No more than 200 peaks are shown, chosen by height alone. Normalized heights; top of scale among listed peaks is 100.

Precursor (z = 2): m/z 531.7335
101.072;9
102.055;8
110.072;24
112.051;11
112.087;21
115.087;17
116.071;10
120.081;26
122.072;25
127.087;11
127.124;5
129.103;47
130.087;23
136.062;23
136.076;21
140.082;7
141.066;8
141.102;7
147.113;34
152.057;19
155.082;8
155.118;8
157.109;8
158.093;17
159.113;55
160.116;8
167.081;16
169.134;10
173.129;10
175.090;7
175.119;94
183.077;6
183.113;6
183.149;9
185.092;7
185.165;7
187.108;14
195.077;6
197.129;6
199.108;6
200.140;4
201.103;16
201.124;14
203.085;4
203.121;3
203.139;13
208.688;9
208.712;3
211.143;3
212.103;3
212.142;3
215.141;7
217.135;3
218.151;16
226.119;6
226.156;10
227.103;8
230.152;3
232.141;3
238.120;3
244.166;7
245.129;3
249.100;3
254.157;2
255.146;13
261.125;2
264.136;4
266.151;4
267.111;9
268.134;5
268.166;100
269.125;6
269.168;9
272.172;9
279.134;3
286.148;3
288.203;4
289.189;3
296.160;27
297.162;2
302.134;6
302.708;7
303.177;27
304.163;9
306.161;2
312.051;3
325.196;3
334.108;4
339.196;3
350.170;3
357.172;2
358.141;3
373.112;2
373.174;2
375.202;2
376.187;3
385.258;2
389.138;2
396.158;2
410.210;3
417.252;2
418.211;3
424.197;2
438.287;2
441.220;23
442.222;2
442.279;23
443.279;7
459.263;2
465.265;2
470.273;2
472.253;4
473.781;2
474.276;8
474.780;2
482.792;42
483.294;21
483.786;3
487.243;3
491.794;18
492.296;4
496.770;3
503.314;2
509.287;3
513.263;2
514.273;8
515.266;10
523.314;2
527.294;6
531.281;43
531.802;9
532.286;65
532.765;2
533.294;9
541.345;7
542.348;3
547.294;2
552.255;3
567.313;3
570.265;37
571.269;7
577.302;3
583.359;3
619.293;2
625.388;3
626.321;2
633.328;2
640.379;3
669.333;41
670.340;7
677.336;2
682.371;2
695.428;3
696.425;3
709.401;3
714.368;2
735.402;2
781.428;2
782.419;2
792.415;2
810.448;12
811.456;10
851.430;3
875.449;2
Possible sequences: {"(ac)-AS(ph)LVEHER": "99%"}
Monoisotopic mass: 1061.4543 Da
Precursor error: -1.7 ppm
Bond coverage: 6 of 7
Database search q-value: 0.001
Organism: Neurospora crassa
Fragment assignments:
imm(E)	102.055
imm(H)	110.072
imm(R-NH3)	112.087
y1-H2O	157.109
y1-NH3	158.093
y1	175.119
b2-H3PO4	183.077
y2-H2O	286.148
b3-H3PO4	296.160
b3-H3PO4 M+1	297.162
y2	304.163
y3-NH3	424.197
y3	441.220
y3 M+1	442.222
y4-H2O	552.255
y4	570.265
y4 M+1	571.269
y5	669.333
y5 M+1	670.340
y6	782.419
y7-H3PO4	851.430

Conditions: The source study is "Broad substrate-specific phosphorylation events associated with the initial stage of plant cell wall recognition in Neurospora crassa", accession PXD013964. The sample analysed here came from Neurospora crassa. Sample details: strain: FGSC 2489; genotype: wild type; medium: Vogel's salts, pre-grown on 2% sucrose; treatment: glucomannodextrins; dose: 2 mM; time: 2 minute; extract: IMAC phosphopeptide enrichment. The peptides come from proteins digested with trypsin. The experiment used Q Exactive as its mass spectrometer.